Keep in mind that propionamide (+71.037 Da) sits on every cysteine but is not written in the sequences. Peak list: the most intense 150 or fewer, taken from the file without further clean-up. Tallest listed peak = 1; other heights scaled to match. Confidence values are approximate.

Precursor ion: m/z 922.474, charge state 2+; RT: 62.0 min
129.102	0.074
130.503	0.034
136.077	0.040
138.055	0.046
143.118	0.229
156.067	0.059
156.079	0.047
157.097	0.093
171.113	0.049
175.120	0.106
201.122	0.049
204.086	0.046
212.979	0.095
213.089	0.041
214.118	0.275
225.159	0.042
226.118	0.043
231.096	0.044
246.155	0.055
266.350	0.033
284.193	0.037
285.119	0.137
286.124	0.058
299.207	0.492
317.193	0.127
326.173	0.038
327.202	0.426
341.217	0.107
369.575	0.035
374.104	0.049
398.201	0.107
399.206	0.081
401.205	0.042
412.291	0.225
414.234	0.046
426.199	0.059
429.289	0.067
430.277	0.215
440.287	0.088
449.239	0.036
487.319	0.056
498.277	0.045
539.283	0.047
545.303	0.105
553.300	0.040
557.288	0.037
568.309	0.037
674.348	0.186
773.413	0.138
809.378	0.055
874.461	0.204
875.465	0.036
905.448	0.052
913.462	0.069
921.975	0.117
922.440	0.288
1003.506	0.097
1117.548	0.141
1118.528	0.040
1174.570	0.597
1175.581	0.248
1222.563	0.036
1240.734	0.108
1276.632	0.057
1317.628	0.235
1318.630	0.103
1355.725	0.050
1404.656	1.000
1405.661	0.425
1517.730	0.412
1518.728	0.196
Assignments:
y1 175.120
y2 246.155
y3 317.193
y4 430.277
y5 545.303
y6 674.348
y7 773.413
y8 874.461
y9 1003.506
y10 1117.548
y11 1174.570
y12 1317.628
y13 1404.656
y14 1517.730
b2 157.097
b3 214.118
b4 327.202
b5 440.287
a2 129.102
a4 299.207
a5 412.291
precursor-H2O++ 913.462
int. GI-CO 143.118
int. GI 171.113
int. IS 201.122
int. SE[Methyl]-H2O 213.089
int. SE[Methyl] 231.096
int. ISE[Methyl]G 401.205
y8 isotope 875.465
y11 isotope 1175.581
y12 isotope 1318.630
y13 isotope 1405.661
y14 isotope 1518.728
Matches:
- GVGIISE[Methyl]GNETVEDIAAR - probable, 90%
Mods: methylation on E7; Molecular formula: C77H130N22O30; Theoretical neutral mass: 1842.9323 Da; Matched intensity: 74%; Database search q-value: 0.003; Observed mass: 1842.933 Da; Order not fixed by the main ion series: G1-V2

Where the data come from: The sample material stems from Bos taurus. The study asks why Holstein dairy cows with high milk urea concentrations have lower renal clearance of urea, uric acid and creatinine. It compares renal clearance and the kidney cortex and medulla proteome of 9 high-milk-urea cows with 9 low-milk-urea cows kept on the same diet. Protein cleavage by trypsin. Source instrument: Q Exactive HF.